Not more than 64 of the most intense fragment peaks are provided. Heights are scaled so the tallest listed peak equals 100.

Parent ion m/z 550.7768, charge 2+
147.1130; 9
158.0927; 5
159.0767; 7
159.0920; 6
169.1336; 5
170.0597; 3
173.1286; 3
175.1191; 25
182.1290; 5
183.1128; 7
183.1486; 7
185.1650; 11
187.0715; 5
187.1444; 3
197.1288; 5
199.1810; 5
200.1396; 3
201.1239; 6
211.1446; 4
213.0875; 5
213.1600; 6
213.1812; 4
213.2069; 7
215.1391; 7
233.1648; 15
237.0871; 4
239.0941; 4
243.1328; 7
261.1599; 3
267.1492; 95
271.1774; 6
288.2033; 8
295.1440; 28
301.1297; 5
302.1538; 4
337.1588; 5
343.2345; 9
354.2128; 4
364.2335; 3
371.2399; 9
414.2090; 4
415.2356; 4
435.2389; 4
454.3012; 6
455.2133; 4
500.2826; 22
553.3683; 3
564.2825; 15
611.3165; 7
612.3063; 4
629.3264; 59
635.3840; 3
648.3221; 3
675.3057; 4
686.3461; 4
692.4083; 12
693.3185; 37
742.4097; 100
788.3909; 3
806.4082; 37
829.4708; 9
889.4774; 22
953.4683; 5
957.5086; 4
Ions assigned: 175.1191 = y1 +R, 288.2033 = y2 +I, 435.2389 = y3 +M[Oxidation], 564.2825 = y4 +E, 693.3185 = y5 +E, 806.4082 = y6 +I, 953.4683 = y7 +F, 295.1440 = b2 +FF, 158.0927 = y1-NH3, 271.1774 = y2-NH3, 371.2399 = y3-CH4SO, 500.2826 = y4-CH4SO, 629.3264 = y5-CH4SO, 742.4097 = y6-CH4SO, 788.3909 = y6-H2O, 889.4774 = y7-CH4SO, 267.1492 = a2
Assignment: FFIEEM[Oxidation]IR - secure
Molecular formula: C51H77N11O14S
Calculated mass: 1099.5372 Da
Backbone bonds with an ion: 7 of 7
Taxon: Homo sapiens
Neutral mass: 1099.539 Da

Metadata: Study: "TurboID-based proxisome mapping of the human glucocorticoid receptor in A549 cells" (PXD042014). The biological source of the sample is Homo sapiens. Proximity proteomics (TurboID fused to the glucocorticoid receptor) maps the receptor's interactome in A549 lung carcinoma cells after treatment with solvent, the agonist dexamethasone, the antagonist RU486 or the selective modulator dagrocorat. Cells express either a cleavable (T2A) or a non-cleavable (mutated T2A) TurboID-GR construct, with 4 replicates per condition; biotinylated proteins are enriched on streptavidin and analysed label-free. Sample details: strain: A549; material: cells; extract: streptavidin pull-down of biotinylated proteins. The digesting enzyme was trypsin. Which instrument and fragmentation? Q Exactive HF and HCD.